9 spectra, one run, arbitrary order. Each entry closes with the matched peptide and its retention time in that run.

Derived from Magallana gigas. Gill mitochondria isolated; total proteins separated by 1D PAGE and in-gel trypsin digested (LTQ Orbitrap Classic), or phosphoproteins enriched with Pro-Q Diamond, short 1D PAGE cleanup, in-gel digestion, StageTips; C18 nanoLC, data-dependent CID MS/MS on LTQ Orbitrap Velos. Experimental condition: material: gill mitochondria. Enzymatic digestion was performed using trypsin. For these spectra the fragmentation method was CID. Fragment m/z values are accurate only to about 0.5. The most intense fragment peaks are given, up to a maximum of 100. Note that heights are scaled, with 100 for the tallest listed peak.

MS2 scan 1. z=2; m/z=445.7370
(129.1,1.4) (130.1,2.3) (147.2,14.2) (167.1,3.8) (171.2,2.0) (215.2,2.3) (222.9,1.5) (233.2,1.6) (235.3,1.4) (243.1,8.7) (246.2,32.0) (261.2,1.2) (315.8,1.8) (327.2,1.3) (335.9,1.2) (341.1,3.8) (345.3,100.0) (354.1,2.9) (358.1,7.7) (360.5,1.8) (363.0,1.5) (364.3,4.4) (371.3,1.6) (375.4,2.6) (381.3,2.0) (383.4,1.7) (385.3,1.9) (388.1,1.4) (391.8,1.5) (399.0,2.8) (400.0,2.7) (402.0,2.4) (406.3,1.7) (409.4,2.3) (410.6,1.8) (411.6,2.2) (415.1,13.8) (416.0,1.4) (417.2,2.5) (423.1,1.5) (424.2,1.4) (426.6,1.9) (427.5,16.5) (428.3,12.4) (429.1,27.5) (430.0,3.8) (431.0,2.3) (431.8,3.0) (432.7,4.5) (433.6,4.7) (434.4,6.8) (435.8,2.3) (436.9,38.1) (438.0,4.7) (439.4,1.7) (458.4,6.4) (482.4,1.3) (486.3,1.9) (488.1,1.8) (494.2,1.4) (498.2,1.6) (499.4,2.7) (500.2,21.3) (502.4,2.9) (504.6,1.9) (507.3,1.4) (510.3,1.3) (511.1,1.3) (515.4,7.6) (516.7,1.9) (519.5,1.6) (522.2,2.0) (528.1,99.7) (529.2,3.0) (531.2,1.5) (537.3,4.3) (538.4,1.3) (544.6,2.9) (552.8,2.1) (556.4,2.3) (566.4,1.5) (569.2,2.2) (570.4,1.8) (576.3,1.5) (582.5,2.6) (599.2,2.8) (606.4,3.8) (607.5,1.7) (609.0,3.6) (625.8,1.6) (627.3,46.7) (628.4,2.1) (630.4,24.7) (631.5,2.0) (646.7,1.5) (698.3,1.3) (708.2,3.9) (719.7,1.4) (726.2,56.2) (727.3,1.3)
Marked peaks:
  130.1 y1-NH3
  147.2 y1
  243.1 b2-H2O
  246.2 y2
  345.3 y3
  358.1 b3-H2O
  415.1 b4-H2O
  416.0 b4-H2O M+1
  436.9 precursor-H2O^2+
  458.4 y4
  515.4 y5
  627.3 b6-H2O
  628.4 b6-H2O M+1
  630.4 y6
  631.5 y6 M+1
Candidates: {"EMDGLVVK": "confident, 99%"}
Elution time: 37.4 minutes

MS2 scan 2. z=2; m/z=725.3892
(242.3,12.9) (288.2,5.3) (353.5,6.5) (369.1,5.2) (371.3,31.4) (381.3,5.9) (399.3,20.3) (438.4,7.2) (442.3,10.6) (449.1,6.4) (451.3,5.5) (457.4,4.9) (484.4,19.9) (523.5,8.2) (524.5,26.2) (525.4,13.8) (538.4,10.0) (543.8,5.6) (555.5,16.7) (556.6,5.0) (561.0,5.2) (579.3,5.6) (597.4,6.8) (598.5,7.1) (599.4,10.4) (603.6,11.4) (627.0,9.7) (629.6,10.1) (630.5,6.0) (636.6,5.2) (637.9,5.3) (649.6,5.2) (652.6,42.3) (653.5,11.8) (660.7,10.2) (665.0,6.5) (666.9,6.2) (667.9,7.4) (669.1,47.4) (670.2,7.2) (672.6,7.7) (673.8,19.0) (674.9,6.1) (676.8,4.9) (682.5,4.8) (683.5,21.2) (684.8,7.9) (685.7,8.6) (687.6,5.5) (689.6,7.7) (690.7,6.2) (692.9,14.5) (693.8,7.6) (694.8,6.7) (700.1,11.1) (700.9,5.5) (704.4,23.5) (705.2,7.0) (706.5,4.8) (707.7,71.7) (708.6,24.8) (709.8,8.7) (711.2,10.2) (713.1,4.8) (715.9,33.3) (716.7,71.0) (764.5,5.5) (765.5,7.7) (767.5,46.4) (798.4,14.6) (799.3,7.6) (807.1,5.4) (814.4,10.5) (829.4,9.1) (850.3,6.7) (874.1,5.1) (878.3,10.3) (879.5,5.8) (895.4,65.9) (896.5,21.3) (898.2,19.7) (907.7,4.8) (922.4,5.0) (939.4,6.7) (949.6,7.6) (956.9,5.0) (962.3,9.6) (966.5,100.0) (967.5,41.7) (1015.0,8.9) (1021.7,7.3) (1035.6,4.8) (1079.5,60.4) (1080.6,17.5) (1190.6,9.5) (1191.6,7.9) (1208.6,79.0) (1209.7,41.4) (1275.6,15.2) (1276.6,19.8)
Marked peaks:
  242.3 b2
  288.2 y2
  371.3 b3
  451.3 y3
  484.4 b4
  538.4 b5-NH3 or y4
  555.5 b5
  556.6 b5 M+1
  652.6 y5
  653.5 y5 M+1
  669.1 y11^2+
  683.5 b6
  716.7 precursor-H2O^2+
  767.5 y6
  798.4 b7
  799.3 b7 M+1
  895.4 y7
  896.5 y7 M+1
  966.5 y8
  967.5 y8 M+1
  1079.5 y9
  1080.6 y9 M+1
  1208.6 y10
  1209.7 y10 M+1
  1275.6 b11
Candidates: {"LKEIAQDNSYLR": "confident, 99%"}
Elution time: 35.3 minutes

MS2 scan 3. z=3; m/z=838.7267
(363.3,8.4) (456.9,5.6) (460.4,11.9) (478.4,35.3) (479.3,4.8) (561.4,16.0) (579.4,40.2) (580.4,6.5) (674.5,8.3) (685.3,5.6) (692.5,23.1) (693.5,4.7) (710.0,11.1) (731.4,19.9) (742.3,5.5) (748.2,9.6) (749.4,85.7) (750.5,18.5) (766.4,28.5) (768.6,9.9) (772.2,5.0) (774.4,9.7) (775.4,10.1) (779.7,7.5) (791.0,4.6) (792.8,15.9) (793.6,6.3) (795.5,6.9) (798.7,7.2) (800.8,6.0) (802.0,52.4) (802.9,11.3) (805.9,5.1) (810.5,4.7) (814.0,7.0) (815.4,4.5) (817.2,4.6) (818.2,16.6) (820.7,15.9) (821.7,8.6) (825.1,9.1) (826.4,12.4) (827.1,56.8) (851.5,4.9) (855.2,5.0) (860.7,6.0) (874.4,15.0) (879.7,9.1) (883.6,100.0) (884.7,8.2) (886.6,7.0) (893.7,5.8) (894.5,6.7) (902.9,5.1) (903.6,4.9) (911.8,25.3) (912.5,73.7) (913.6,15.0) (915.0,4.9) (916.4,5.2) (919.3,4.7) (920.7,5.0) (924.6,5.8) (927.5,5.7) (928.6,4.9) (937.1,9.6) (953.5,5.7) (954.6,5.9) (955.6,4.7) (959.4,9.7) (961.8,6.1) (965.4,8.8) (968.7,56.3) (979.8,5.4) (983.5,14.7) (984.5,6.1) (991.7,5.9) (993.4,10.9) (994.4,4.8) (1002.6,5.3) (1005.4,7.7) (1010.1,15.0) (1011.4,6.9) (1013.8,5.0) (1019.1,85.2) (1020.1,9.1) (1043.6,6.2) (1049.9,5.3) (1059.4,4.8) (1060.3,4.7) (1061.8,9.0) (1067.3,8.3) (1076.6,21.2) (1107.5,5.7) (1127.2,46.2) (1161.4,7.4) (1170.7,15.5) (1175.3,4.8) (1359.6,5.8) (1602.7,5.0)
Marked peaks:
  363.3 y3
  456.9 y8^2+
  460.4 y4-H2O
  478.4 y4
  479.3 y4 M+1
  561.4 y5-H2O
  579.4 y5
  580.4 y5 M+1
  674.5 y6-H2O
  692.5 y6
  693.5 y6 M+1
  710.0 b12^2+
  731.4 y7-H2O
  749.4 y7
  750.5 y7 M+1
  766.4 b13^2+
  802.0 b14^2+
  815.4 b7
  874.4 b15-H2O^2+
  883.6 b15^2+
  894.5 y8-H2O
  911.8 b16^2+
  912.5 y8
  913.6 y8 M+1
  915.0 y16^2+
  959.4 b17-H2O^2+
  968.7 b17^2+
  983.5 y9
  984.5 y9 M+1
  1010.1 b18-H2O^2+
  1019.1 b18^2+
  1043.6 b9
  1076.6 b19^2+
  1127.2 b20^2+
  1170.7 b21^2+
  1602.7 b14
Candidates: {"DKPTDEELDM(+15.99)LDLAYGLTDTSR": "confident, 99%"}
Elution time: 70.7 minutes

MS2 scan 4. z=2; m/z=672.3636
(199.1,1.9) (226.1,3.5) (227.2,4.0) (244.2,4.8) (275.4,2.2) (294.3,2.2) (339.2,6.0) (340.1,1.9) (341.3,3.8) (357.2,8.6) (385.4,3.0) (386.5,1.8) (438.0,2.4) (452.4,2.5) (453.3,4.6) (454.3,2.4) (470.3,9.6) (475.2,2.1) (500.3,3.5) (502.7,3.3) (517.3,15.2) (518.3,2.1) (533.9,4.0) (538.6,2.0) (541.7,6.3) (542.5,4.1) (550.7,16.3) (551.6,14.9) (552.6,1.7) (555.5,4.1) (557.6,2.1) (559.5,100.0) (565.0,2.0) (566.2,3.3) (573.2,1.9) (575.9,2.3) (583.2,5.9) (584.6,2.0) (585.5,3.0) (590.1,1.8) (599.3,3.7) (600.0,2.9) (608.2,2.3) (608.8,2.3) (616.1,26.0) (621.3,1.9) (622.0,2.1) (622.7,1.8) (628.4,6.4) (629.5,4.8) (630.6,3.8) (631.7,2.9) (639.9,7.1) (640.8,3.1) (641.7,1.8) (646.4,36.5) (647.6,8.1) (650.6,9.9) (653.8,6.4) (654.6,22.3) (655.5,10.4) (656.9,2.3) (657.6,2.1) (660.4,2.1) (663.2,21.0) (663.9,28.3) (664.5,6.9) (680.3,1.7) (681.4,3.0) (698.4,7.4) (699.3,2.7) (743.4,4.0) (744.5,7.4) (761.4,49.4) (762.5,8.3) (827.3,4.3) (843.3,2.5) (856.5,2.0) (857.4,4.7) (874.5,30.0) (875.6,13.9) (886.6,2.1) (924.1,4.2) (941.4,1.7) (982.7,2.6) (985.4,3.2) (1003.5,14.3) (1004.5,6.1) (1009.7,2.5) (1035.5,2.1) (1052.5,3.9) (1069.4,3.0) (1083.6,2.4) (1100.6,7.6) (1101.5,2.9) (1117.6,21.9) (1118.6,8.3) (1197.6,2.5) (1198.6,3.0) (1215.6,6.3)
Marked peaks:
  227.2 b2
  341.3 b3
  385.4 y3-H2O
  453.3 b4-NH3
  470.3 b4
  500.3 y4-NH3
  517.3 y4
  518.3 y4 M+1
  559.5 y9^2+
  616.1 y10^2+
  628.4 y5-H2O
  646.4 y5
  647.6 y5 M+1
  663.2 precursor-H2O^2+
  681.4 b6-NH3
  698.4 b6
  699.3 b6 M+1
  743.4 y6-H2O
  744.5 y6-NH3
  761.4 y6
  762.5 y6 M+1
  827.3 b7
  856.5 y7-H2O
  857.4 y7-NH3
  874.5 y7
  875.6 y7 M+1
  985.4 y8-H2O
  1003.5 y8
  1004.5 y8 M+1
  1052.5 b9-NH3
  1100.6 y9-NH3
  1101.5 y9-NH3 M+1
  1117.6 y9
  1118.6 y9 M+1
  1197.6 b10
Candidates: {"LLNELDENQKK": "confident, 99%"}
Elution time: 29.3 minutes

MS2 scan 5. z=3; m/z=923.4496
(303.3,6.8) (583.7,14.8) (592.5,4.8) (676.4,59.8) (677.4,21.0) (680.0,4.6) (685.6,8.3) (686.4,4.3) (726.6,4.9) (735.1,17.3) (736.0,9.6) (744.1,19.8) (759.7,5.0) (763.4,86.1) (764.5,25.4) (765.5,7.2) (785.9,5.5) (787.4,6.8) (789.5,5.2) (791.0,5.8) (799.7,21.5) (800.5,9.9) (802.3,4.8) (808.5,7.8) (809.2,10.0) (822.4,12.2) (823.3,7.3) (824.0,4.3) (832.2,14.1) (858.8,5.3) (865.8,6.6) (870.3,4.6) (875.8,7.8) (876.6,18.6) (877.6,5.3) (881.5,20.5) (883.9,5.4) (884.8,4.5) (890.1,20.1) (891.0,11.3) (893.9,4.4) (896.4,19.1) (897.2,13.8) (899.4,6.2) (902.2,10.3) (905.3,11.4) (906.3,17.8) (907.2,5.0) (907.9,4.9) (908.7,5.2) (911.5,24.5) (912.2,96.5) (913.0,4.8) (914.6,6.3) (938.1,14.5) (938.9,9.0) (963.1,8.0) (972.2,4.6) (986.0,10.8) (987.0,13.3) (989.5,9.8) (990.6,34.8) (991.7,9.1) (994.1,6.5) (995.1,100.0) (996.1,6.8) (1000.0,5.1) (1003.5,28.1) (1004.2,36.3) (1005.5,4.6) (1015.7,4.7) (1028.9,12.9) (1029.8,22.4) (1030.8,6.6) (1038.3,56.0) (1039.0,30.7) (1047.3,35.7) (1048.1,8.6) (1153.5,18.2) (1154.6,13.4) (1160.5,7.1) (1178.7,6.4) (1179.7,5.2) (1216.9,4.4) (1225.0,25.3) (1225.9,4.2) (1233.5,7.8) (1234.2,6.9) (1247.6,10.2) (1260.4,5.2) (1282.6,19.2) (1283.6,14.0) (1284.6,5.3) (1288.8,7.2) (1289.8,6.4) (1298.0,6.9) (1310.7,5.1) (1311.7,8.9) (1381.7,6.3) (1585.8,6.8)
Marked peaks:
  303.3 y2
  592.5 b10^2+
  676.4 y5
  677.4 y5 M+1
  685.6 b12-H2O^2+
  735.1 b13-H2O^2+
  744.1 b13^2+
  763.4 y6
  764.5 y6 M+1
  799.7 b14-H2O^2+
  802.3 b6
  808.5 b14^2+
  832.2 y21^3+
  876.6 y7
  877.6 y7 M+1
  890.1 b15^2+
  899.4 b7
  938.1 b16-H2O^2+
  990.6 y8
  991.7 y8 M+1
  1003.5 b17^2+
  1038.3 b18-H2O^2+
  1047.3 b18^2+
  1178.7 y20^2+
  1247.6 y21^2+
  1282.6 y10
  1283.6 y10 M+1
  1311.7 y22-H2O^2+
  1381.7 y11
  1585.8 y13
Candidates: {"QFHNM(+15.99)KPNAVGFVEYNLSPFEQR": "confident, 99%"}
Elution time: 63.6 minutes

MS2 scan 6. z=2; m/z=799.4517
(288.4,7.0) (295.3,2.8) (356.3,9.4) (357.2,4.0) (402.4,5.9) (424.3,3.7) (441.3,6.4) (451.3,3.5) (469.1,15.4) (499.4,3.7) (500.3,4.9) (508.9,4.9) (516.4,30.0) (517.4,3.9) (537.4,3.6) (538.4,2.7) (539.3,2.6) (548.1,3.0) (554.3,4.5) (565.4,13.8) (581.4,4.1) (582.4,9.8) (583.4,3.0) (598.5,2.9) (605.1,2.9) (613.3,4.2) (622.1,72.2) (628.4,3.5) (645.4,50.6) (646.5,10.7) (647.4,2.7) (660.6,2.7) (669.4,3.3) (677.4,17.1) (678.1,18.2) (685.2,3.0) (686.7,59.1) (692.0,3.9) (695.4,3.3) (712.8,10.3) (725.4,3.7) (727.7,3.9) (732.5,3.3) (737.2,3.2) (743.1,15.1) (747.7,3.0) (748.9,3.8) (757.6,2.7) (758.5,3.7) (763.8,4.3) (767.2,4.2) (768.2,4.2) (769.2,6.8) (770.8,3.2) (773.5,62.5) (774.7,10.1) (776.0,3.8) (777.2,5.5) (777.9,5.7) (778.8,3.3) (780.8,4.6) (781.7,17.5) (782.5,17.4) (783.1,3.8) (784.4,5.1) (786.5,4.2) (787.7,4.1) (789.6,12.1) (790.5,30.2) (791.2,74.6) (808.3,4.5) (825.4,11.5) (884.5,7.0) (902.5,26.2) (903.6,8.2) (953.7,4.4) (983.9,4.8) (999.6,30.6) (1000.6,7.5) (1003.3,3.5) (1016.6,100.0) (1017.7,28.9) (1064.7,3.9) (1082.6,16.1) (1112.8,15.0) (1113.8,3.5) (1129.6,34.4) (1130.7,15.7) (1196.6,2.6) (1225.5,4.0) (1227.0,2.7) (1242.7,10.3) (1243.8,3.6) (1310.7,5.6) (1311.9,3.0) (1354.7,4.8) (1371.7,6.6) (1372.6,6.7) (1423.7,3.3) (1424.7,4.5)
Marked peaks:
  356.3 b3
  402.4 y3
  441.3 a4
  451.3 b4-H2O
  516.4 y4
  517.4 y4 M+1
  565.4 y9^2+ or b5-NH3
  582.4 b5
  583.4 b5 M+1
  622.1 y10^2+
  628.4 y5-NH3
  645.4 y5
  646.5 y5 M+1
  677.4 y11-H2O^2+
  686.7 y11^2+
  743.1 y12^2+
  773.5 y6
  774.7 y6 M+1
  790.5 precursor-H2O^2+
  825.4 b7
  884.5 y7-H2O
  902.5 y7
  903.6 y7 M+1
  953.7 b8
  999.6 y8-NH3
  1000.6 y8-NH3 M+1
  1016.6 y8
  1017.7 y8 M+1
  1064.7 b9-H2O
  1082.6 b9
  1129.6 y9
  1130.7 y9 M+1
  1196.6 b10
  1242.7 y10
  1243.8 y10 M+1
  1310.7 b11
  1354.7 y11-NH3
  1371.7 y11
  1372.6 y11 M+1
Candidates: {"ILELLNEKENNIR": "confident, 99%"}
Elution time: 51.8 minutes

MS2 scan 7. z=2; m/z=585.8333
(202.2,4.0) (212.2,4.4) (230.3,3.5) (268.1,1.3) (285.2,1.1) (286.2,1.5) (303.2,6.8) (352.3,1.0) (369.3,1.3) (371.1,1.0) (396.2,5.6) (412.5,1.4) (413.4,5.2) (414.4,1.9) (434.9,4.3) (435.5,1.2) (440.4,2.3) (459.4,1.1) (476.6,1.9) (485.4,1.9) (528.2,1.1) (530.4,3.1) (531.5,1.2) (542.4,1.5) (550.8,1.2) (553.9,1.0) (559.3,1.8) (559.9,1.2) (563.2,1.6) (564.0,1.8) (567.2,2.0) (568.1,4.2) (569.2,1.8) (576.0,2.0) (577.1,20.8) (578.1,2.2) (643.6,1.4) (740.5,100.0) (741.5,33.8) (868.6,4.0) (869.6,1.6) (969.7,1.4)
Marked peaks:
  202.2 b2
  303.2 b3
  413.4 b4-H2O
  414.4 b4-H2O M+1
  434.9 y8^2+
  530.4 y5
  531.5 y5 M+1
  577.1 precursor-H2O^2+
  740.5 y7
  741.5 y7 M+1
  868.6 y8
  869.6 y8 M+1
Candidates: {"SNTKPIANLGR": "confident, 99%"}
Elution time: 17.8 minutes

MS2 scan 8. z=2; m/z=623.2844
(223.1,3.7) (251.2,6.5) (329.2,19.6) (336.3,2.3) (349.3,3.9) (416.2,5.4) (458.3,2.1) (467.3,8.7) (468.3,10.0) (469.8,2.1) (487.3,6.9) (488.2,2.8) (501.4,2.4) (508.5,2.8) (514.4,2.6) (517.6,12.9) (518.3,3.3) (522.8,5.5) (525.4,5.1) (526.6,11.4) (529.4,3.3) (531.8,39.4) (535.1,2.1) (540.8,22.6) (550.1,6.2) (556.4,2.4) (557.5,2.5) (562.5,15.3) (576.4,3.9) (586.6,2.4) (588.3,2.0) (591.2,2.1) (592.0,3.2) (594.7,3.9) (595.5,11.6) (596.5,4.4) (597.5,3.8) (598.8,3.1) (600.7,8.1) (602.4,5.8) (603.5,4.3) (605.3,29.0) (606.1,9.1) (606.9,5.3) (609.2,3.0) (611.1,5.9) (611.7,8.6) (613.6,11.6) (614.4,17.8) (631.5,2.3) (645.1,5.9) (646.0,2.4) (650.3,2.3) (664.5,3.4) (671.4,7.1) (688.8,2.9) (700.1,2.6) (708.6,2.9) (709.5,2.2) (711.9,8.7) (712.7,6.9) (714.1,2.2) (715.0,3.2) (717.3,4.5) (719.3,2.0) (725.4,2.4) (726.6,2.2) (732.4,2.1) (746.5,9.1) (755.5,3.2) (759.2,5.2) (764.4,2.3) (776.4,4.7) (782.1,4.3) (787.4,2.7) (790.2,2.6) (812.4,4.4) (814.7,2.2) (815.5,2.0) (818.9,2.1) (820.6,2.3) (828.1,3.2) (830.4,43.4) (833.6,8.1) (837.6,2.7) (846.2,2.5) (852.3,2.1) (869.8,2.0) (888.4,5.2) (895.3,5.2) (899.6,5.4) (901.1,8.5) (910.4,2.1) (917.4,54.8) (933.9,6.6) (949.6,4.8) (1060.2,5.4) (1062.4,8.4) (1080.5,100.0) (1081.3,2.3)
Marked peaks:
  329.2 y2
  416.2 y3
  487.3 b5
  488.2 b5 M+1
  529.4 y4
  531.8 b10-H2O^2+
  540.8 b10^2+
  602.4 b6
  614.4 precursor-H2O^2+
  717.3 b7
  812.4 b8-H2O
  830.4 b8
  888.4 y7
  917.4 b9
  1062.4 b10-H2O
  1080.5 b10
  1081.3 b10 M+1
Candidates: {"GKTAEDDLSYF": "confident, 99%"}
Elution time: 52.7 minutes

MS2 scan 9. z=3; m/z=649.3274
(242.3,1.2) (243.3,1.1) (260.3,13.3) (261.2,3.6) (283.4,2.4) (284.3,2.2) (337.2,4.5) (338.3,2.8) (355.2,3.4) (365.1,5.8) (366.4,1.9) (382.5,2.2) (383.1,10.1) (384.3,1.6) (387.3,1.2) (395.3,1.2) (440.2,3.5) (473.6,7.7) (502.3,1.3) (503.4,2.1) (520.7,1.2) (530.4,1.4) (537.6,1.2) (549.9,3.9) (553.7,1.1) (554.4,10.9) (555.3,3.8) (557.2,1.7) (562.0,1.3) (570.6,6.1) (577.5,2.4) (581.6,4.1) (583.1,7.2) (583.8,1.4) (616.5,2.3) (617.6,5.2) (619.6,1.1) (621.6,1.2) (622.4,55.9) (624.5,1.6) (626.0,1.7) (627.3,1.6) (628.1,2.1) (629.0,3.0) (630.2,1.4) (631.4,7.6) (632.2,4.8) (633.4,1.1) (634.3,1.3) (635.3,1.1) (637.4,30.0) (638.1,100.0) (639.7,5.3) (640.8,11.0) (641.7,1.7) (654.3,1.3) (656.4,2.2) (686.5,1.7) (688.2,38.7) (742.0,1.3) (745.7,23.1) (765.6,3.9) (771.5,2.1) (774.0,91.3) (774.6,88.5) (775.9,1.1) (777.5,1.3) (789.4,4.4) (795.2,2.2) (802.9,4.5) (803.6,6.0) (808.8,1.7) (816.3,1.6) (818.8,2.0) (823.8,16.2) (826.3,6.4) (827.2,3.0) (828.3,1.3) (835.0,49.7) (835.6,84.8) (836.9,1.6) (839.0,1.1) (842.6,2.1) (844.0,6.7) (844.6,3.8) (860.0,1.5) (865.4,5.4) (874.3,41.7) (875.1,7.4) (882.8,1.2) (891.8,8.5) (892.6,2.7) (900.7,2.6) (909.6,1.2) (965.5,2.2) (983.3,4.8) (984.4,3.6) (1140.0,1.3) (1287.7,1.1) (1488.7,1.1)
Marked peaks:
  260.3 y2
  383.1 b4-NH3
  384.3 b4-NH3 M+1
  440.2 b5-NH3
  554.4 b6-H2O
  581.6 y10^2+
  628.1 b12^2+
  638.1 y11^2+
  656.4 b13^2+
  688.2 y12^2+
  745.7 y13^2+
  771.5 y7-H2O
  774.0 y14^2+
  789.4 y7
  823.8 y15^2+
  835.0 b16-H2O^2+
  844.0 b16^2+
  874.3 y16^2+
  891.8 b17-H2O^2+ or b17-NH3^2+
Candidates: {"QATVGDVNTDRPGM(+15.99)LDLK": "confident, 99%"}
Elution time: 41.2 minutes